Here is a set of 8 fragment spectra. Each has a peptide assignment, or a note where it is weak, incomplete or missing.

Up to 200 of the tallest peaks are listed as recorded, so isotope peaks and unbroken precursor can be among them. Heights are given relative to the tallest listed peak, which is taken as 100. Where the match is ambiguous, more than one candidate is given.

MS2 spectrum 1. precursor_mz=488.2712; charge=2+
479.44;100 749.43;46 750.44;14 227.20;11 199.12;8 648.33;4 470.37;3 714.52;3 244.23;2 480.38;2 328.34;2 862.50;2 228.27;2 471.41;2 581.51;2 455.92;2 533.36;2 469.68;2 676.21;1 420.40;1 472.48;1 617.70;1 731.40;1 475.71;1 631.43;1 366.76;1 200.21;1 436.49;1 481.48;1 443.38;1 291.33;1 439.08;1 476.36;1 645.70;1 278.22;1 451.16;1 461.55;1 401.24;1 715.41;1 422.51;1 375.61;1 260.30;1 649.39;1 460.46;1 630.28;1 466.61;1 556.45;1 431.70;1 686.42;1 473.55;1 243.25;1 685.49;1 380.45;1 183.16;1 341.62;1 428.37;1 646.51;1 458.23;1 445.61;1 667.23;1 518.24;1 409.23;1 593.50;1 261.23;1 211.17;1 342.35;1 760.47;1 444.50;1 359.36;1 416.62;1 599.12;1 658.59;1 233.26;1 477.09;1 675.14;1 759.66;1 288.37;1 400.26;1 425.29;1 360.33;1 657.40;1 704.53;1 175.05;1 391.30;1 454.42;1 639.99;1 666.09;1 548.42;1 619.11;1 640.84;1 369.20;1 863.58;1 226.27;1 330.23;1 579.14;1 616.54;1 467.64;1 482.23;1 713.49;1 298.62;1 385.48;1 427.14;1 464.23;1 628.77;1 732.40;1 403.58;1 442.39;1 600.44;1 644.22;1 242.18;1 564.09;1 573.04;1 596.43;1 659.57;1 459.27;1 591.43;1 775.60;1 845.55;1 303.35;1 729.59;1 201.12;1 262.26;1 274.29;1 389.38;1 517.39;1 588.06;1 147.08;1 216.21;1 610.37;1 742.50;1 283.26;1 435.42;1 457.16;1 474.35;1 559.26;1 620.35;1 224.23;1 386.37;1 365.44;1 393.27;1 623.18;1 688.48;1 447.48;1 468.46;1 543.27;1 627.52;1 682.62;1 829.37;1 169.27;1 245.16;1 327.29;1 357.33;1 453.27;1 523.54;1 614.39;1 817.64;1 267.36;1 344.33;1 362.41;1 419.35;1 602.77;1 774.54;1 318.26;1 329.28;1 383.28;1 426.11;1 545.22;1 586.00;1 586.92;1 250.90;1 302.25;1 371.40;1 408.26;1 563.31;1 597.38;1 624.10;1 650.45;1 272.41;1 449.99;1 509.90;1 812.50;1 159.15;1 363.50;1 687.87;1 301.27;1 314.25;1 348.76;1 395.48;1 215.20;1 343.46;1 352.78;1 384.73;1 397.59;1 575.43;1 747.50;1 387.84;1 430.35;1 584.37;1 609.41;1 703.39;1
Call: none found
Precursor neutral mass: 974.528 Da

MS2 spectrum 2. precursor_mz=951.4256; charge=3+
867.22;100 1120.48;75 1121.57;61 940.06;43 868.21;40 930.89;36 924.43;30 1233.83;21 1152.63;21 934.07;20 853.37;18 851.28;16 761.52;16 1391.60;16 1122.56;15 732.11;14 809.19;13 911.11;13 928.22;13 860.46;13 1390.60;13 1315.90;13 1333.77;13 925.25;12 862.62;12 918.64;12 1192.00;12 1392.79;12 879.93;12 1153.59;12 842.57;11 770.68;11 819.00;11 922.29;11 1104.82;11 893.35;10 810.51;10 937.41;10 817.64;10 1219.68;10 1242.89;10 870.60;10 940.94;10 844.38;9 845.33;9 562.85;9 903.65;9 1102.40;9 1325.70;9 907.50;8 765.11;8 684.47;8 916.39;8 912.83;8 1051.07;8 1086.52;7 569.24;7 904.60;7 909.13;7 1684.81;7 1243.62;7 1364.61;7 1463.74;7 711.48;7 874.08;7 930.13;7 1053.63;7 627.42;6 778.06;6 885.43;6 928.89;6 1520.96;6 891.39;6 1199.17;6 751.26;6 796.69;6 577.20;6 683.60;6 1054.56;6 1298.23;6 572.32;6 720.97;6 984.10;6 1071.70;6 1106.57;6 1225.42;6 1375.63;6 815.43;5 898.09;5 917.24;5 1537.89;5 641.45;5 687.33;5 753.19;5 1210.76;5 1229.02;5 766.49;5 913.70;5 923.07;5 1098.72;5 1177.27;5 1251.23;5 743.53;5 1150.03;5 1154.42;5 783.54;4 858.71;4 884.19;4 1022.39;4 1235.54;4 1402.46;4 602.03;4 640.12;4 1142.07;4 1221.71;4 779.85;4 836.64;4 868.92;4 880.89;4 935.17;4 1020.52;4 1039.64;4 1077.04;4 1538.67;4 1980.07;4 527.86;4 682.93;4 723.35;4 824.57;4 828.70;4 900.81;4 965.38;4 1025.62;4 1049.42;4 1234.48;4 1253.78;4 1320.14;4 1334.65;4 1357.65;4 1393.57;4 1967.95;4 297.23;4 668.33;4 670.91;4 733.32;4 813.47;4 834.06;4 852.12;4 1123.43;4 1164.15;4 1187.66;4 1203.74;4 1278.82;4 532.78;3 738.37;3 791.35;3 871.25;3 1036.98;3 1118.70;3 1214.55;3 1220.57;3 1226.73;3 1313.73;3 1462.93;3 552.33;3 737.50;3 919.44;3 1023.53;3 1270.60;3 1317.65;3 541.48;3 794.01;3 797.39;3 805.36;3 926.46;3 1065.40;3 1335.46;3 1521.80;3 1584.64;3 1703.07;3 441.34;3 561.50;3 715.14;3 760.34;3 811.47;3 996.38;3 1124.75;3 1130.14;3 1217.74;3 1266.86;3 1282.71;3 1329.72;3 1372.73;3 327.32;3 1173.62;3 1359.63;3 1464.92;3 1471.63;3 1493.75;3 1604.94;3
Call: unidentified
Precursor neutral mass: 2851.255 Da

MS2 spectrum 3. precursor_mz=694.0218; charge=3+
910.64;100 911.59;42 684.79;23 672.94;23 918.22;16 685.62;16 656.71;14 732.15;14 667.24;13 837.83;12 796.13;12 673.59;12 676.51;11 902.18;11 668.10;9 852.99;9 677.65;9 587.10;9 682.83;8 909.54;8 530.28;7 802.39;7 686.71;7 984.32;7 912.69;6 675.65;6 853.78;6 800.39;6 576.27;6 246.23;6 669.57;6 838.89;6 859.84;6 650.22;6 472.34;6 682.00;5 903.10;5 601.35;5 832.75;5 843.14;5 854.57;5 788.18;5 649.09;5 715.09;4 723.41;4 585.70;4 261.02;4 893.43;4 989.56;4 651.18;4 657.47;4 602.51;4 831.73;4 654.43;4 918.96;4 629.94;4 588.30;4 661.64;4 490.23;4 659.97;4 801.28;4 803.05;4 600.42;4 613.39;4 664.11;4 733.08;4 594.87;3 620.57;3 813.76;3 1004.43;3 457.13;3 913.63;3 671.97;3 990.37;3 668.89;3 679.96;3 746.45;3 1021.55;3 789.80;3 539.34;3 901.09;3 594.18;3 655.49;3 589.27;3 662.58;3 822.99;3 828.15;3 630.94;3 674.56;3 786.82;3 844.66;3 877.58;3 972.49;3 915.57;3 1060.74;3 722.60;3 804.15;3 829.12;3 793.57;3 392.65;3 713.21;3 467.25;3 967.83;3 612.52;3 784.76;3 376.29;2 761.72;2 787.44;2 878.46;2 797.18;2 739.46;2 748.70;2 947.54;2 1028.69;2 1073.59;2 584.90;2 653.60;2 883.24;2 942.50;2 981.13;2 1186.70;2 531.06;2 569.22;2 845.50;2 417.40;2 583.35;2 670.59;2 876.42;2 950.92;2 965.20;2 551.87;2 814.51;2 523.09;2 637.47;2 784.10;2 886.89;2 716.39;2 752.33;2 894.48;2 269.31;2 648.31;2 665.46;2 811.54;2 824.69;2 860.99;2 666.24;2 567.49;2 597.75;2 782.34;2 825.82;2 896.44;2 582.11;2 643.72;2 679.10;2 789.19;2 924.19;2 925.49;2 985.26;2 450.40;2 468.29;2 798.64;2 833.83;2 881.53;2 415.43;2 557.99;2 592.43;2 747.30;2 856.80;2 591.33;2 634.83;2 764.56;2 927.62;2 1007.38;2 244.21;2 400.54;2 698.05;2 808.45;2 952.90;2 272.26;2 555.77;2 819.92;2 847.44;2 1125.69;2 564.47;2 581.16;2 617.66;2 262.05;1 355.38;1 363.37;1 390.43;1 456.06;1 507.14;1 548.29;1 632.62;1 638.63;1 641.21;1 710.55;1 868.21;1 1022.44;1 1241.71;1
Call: LFQVQMSSHYLDEKLNK
Estimated probability: 0.50
Lower-ranked matches: none of these (0.50)
Precursor neutral mass: 2079.044 Da
Fragment annotation:
746.45 y(6)
667.24 y(11)^2
656.71 y(16)^3
837.83 y(14)-H2O^2 or y(14)-NH3^2
910.64 y(15)^2 or b(15)^2

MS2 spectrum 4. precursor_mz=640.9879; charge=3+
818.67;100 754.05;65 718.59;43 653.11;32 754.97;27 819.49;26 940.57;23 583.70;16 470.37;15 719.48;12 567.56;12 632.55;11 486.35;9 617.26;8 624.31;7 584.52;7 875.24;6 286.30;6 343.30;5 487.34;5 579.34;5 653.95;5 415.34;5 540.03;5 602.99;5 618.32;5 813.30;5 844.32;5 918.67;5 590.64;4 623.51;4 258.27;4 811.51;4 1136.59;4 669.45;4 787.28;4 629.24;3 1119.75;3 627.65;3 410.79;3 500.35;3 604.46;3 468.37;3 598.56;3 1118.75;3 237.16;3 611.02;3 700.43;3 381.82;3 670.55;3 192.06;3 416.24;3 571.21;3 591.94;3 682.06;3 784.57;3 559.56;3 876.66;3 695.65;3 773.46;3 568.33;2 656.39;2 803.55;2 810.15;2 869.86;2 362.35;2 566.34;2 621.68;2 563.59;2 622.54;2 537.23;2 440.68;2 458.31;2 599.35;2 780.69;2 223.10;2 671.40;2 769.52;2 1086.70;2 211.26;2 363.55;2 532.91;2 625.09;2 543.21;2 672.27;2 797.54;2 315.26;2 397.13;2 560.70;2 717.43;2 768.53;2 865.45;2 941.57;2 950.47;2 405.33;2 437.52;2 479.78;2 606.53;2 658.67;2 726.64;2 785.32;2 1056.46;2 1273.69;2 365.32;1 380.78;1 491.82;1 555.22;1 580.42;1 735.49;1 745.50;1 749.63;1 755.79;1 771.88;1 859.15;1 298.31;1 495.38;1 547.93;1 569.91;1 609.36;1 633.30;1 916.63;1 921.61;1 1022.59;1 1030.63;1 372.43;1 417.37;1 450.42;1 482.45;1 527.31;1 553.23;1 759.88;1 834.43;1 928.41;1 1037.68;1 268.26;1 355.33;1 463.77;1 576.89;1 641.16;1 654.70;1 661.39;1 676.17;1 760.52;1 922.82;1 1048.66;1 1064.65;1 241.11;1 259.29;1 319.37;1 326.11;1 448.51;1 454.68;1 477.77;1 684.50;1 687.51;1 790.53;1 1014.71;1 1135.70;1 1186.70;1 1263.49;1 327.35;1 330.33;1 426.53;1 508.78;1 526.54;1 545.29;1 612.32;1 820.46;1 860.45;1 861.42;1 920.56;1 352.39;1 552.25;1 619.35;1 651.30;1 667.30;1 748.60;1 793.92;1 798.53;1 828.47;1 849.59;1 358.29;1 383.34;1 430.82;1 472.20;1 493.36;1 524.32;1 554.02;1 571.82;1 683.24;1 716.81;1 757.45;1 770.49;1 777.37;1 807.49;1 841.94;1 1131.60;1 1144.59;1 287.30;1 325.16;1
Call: DGLEAMGINFLVNEKDR
Estimated probability: 0.95
Modified residues: none
Formula: C82H133N23O28S
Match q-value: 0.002
Precursor neutral mass: 1919.942 Da
Fragment annotation:
567.56 y(9)^2
653.11 y(11)^2
718.59 y(12)^2
754.05 y(13)^2
818.67 y(14)^2
875.24 y(15)^2
583.70 y(15)^3
286.30 b(3)
415.34 b(4)
486.35 b(5)
617.26 b(6)
468.37 b(5)-H2O
656.39 b(7)-H2O
258.27 a(3)

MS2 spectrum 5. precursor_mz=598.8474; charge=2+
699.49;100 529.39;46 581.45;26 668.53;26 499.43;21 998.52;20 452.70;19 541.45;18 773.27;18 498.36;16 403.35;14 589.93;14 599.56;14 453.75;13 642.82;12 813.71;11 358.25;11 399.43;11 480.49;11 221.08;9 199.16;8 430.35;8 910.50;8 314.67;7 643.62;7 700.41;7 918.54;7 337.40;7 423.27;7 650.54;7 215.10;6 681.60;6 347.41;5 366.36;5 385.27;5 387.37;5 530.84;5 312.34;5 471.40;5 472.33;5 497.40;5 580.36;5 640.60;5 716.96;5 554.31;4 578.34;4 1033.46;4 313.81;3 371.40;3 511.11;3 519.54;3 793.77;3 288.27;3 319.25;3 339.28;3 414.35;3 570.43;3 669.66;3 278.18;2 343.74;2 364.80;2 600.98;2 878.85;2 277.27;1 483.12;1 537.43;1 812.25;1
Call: unidentified
Precursor neutral mass: 1195.680 Da

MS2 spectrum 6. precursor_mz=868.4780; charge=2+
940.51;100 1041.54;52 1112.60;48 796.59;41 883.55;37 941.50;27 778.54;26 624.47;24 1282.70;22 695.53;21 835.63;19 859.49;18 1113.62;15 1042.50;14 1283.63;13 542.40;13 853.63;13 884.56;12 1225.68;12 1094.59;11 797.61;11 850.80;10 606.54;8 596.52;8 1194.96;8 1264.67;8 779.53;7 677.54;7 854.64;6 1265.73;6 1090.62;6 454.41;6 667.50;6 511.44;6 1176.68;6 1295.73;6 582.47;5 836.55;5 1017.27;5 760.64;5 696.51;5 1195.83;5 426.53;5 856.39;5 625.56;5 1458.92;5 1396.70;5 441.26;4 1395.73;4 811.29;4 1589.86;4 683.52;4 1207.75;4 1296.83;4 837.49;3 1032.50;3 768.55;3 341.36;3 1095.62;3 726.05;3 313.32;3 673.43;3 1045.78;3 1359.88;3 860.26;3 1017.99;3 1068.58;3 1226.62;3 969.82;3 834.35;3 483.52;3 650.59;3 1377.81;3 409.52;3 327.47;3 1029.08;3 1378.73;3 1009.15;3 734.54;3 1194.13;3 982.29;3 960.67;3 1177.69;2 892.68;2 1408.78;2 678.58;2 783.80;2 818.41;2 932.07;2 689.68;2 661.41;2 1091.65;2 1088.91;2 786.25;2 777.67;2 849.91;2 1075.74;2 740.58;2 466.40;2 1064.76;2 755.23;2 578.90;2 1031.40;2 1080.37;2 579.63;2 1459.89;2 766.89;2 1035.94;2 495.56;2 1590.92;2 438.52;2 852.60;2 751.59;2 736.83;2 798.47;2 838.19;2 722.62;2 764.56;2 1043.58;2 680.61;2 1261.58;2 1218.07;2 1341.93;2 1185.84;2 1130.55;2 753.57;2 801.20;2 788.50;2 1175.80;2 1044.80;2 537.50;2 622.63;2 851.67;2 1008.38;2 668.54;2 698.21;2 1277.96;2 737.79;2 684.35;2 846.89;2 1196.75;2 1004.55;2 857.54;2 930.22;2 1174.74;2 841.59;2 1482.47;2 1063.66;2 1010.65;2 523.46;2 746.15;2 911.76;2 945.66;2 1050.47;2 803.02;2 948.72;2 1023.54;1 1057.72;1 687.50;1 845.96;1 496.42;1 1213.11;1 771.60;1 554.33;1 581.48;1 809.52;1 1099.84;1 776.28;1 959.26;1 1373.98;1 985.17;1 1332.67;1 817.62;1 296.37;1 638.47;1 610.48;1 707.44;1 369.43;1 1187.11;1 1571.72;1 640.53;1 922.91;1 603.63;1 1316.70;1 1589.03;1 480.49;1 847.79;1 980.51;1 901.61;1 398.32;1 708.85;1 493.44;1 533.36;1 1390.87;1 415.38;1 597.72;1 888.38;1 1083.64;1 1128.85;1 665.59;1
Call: no peptide assigned
Precursor neutral mass: 1734.941 Da

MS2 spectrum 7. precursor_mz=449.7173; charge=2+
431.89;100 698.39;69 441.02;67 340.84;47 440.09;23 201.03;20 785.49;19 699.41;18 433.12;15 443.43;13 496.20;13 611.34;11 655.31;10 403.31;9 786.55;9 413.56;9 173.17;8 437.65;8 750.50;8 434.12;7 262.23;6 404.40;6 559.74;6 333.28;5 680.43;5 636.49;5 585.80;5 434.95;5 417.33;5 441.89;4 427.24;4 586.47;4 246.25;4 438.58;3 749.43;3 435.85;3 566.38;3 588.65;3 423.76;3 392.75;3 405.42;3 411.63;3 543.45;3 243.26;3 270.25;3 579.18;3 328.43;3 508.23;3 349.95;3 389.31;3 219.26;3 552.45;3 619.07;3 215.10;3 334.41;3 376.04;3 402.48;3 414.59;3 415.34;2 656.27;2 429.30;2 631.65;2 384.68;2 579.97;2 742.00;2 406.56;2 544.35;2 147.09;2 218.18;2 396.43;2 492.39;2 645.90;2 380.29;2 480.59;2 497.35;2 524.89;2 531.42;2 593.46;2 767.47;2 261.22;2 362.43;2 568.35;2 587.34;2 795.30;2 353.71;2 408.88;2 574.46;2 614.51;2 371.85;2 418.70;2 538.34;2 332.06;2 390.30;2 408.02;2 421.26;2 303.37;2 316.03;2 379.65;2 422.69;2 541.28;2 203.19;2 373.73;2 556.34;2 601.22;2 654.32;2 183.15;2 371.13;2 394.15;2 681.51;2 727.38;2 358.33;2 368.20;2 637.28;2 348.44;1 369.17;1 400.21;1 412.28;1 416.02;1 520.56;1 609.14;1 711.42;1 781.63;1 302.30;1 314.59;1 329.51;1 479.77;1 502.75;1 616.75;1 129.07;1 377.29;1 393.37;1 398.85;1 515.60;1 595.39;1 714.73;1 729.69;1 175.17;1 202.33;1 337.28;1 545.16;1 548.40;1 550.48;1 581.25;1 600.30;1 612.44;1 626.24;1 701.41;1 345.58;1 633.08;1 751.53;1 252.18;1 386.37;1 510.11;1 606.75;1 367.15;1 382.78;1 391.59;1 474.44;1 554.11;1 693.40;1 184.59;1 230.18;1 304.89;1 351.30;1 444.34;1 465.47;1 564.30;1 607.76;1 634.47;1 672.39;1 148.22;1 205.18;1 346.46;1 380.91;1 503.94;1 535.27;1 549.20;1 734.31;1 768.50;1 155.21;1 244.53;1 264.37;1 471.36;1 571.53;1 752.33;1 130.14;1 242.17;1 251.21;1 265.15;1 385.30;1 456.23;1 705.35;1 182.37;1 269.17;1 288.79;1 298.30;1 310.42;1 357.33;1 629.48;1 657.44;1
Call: ISSDYSAR
Estimated probability: 0.90
Modified residues: none
Formula: C37H59N11O15
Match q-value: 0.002
Precursor neutral mass: 897.420 Da
Fragment annotation:
246.25 y(2)
333.28 y(3)
496.20 y(4)
611.34 y(5)
698.39 y(6)
785.49 y(7)
201.03 b(2)
403.31 b(4)
566.38 b(5)
680.43 y(6)-H2O
340.84 y(6)-H2O^2
767.47 y(7)-H2O
270.25 b(3)-H2O
173.17 a(2)
441.02 parent-H2O^2
497.35 y(4) iso1
612.44 y(5) iso1
681.51 y(6)-H2O iso1
699.41 y(6) iso1
768.50 y(7)-H2O iso1
786.55 y(7) iso1

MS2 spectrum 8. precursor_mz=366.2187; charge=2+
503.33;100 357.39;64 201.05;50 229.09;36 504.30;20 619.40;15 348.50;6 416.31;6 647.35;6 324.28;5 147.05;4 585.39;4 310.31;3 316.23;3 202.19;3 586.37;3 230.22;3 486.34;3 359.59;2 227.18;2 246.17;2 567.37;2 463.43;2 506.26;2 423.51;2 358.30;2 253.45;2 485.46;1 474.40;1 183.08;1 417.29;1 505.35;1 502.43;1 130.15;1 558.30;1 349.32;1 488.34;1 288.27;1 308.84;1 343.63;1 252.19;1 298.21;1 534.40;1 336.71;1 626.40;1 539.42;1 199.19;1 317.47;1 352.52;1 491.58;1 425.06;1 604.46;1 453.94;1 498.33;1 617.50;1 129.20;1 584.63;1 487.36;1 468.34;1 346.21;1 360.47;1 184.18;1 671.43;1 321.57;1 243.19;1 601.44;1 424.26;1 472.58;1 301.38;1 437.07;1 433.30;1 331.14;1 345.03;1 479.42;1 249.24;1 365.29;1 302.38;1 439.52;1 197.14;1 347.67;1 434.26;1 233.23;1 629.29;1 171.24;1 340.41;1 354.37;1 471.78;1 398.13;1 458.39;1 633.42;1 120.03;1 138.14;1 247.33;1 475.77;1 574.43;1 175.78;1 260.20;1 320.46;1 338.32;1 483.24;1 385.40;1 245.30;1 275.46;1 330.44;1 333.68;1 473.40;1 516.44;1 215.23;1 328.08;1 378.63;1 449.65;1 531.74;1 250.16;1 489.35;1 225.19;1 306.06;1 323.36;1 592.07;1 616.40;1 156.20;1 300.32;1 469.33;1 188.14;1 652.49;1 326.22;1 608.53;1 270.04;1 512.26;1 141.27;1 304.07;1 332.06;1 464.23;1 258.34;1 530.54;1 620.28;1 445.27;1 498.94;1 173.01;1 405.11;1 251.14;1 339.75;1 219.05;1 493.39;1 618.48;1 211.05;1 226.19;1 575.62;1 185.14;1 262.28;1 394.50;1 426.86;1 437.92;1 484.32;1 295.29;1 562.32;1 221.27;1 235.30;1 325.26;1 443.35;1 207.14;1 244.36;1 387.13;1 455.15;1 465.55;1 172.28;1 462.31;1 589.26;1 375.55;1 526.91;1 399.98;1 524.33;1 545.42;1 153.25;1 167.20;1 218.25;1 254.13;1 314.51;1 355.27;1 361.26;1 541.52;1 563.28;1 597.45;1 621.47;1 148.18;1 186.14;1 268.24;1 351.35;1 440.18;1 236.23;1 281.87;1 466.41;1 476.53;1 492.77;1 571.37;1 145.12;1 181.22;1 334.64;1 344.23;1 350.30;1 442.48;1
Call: DLSGIVK
Estimated probability: 0.85
Lower-ranked matches: LDSLGVK (0.05)
Modified residues: none
Formula: C32H58N8O11
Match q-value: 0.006
Precursor neutral mass: 730.423 Da
Fragment annotation (best match):
147.05 y(1)
246.17 y(2)
416.31 y(4)
503.33 y(5)
229.09 b(2)
316.23 b(3)
585.39 b(6)
567.37 b(6)-H2O
201.05 a(2)
357.39 parent-H2O^2
417.29 y(4) iso1
504.30 y(5) iso1

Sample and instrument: The study covers Bathymodiolus thermophilus and Bathymodiolus azoricus. Conditions of this sample: material: gill tissue. The sample was digested using trypsin. Fragments were measured at unit resolution, so match them within 0.5 m/z.